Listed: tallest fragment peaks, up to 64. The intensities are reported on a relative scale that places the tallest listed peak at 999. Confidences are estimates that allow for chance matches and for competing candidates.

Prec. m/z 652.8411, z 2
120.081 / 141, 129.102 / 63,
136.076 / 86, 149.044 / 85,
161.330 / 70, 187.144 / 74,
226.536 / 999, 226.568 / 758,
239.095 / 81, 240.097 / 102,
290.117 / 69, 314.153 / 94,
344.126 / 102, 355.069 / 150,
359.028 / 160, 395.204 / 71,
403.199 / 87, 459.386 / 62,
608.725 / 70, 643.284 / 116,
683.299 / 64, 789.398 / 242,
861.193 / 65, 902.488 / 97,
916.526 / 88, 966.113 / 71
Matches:
  LSMAIPDMWIK | weak
Precursor neutral mass: 1303.668 Da
Peak labels:
- y1-H2O, 129.10
- b3-H2O, 314.15
- y6++, 395.20
- b4, 403.20
- y6, 789.40
- y7, 902.49

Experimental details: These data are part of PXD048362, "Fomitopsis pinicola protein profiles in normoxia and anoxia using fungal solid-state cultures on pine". Origin (species): Fomitopsis pinicola. The proteins were cleaved with trypsin. Instrument used: Orbitrap Exploris 480.